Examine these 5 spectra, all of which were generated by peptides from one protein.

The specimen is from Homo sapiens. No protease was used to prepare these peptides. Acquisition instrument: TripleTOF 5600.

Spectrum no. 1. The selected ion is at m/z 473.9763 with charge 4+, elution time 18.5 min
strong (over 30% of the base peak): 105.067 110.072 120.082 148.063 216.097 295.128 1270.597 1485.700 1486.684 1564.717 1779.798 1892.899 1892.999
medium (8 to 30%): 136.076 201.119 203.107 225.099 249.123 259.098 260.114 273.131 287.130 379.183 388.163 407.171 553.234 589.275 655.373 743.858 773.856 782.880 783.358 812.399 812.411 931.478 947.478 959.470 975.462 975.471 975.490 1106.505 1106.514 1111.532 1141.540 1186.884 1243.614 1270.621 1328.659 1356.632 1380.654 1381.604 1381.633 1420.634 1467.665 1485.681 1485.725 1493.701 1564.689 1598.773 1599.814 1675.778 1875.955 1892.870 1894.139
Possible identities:
* ISQASHYFERHLEFE [high]
Identified fragments: [(110.072, "immonium H"), (120.082, "immonium F"), (136.076, "immonium Y"), (148.063, "y1"), (201.119, "b2"), (287.130, "internal SQA"), (295.128, "y2"), (388.163, "internal SHY"), (773.856, "y12-H2O²⁺"), (782.880, "y12²⁺"), (812.399, "y6-H2O"), (959.470, "y7"), (1106.514, "y8"), (1328.659, "a11"), (1356.632, "b11"), (1493.701, "y11"), (1564.717, "y12"), (1598.773, "b13"), (1675.778, "y13-NH3"), (1779.798, "y14"), (1892.899, "precursor")]

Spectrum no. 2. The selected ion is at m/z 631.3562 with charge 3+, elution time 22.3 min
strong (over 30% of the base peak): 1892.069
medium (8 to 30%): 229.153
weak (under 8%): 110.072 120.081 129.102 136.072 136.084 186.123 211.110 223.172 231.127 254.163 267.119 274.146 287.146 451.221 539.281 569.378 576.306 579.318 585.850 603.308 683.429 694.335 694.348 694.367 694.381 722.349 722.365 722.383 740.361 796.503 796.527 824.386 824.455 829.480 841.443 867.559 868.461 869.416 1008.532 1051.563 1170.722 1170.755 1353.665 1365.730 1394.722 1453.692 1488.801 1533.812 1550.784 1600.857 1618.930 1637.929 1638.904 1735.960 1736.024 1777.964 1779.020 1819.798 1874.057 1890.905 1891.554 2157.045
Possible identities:
* RPPGQGEFRALNARLPL [high]
Identified fragments: [(120.081, "immonium F"), (229.153, "y2"), (254.163, "b2"), (569.378, "y5"), (576.306, "b6-NH3"), (579.318, "y16³⁺"), (585.850, "y10²⁺"), (683.429, "y6"), (694.367, "a7"), (722.365, "b7"), (796.503, "y7"), (867.559, "y8"), (868.461, "y16²⁺"), (869.416, "b8"), (1008.532, "b9-NH3"), (1170.722, "y10"), (1394.722, "b13"), (1533.812, "b14-NH3"), (1550.784, "b14"), (1638.904, "y15"), (1735.960, "y16"), (1892.069, "precursor")]

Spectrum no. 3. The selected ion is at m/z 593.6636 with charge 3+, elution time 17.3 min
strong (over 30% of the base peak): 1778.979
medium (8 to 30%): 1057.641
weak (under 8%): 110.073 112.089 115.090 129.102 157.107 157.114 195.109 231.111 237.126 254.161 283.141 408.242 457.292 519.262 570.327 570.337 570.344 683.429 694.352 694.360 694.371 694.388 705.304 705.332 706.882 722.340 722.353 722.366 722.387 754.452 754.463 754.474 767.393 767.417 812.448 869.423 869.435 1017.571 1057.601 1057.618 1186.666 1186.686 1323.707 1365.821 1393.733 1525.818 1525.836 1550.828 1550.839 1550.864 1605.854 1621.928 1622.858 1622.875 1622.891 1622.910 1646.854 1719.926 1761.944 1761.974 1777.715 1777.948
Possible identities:
* RPPGQGEFRALNARLP [high]
Identified fragments: [(112.089, "immonium R-NH3"), (254.161, "b2"), (408.242, "b4"), (519.262, "b5-NH3"), (570.337, "y5"), (683.429, "y6"), (694.360, "a7"), (705.332, "b7-NH3"), (722.353, "b7"), (754.452, "y7"), (767.417, "b14-NH3²⁺"), (869.423, "b8"), (1057.618, "y9"), (1186.666, "y10"), (1323.707, "b12"), (1525.818, "y14"), (1550.828, "b14"), (1605.854, "y15-NH3"), (1622.875, "y15"), (1646.854, "b15-NH3"), (1778.979, "precursor")]

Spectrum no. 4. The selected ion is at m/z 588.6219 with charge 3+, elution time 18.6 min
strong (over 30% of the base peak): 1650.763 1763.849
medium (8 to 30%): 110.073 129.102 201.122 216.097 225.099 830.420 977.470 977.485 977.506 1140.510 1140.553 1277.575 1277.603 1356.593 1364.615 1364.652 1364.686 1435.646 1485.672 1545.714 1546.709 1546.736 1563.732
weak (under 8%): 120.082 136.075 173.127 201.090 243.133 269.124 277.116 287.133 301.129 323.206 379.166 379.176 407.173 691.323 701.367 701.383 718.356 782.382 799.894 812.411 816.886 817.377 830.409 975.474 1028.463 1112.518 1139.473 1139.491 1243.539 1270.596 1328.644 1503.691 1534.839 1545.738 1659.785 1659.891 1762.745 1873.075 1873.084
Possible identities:
* ISQASHYFERHLEF [high]
Identified fragments: [(110.073, "immonium H"), (120.082, "immonium F"), (136.075, "immonium Y"), (173.127, "a2"), (201.122, "b2"), (216.097, "internal SQ"), (225.099, "internal SH"), (243.133, "internal LE"), (269.124, "internal SQA-H2O"), (277.116, "y2-H2O"), (287.133, "internal SQA"), (301.129, "internal HY"), (701.367, "y5"), (718.356, "y11²⁺"), (782.382, "y12²⁺"), (799.894, "b13²⁺"), (812.411, "y6-H2O"), (816.886, "y13-H2O²⁺"), (817.377, "y13-NH3²⁺"), (830.420, "y6"), (977.485, "y7"), (1140.553, "y8"), (1277.603, "y9"), (1328.644, "a11"), (1356.593, "b11"), (1364.652, "y10"), (1435.646, "y11"), (1545.714, "y12-H2O"), (1546.709, "y12-NH3"), (1546.736, "y12-H2O 13C"), (1563.732, "y12"), (1650.763, "y13"), (1763.849, "precursor")]

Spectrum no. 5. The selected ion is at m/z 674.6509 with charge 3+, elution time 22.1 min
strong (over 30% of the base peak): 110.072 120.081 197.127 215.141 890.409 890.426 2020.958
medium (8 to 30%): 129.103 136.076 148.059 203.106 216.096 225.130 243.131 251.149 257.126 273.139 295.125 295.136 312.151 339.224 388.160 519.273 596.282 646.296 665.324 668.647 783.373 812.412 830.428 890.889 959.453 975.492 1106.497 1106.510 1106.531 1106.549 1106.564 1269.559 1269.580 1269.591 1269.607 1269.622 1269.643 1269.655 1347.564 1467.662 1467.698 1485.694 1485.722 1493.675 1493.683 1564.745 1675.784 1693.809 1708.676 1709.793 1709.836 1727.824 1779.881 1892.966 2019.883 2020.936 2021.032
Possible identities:
* EISQASHYFERHLEFE [high]
Identified fragments: [(110.072, "immonium H"), (120.081, "immonium F"), (136.076, "immonium Y"), (148.059, "y1"), (215.141, "a2"), (216.096, "internal SQ"), (225.130, "b2-H2O"), (243.131, "b2"), (251.149, "internal HL"), (295.125, "y2"), (312.151, "b3-H2O"), (388.160, "internal SHY"), (596.282, "internal YFER"), (668.647, "precursor-H2O³⁺"), (812.412, "y6-H2O"), (830.428, "y6"), (890.409, "y14²⁺"), (959.453, "y7"), (1106.531, "y8"), (1269.591, "y9"), (1467.662, "b12-H2O"), (1485.694, "b12"), (1493.683, "y11"), (1564.745, "y12"), (1675.784, "y13-NH3"), (1709.793, "b14-H2O"), (1727.824, "b14"), (1892.966, "y15")]

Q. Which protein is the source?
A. Interleukin-2 receptor subunit beta (IL2RB, P14784).

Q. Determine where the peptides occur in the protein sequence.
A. EISQASHYFERHLEFE (153-168), ISQASHYFERHLEF (154-167), ISQASHYFERHLEFE (154-168), RPPGQGEFRALNARLP (515-530), RPPGQGEFRALNARLPL (515-531).

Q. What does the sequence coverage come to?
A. A total of 33 of 551 residues (6%).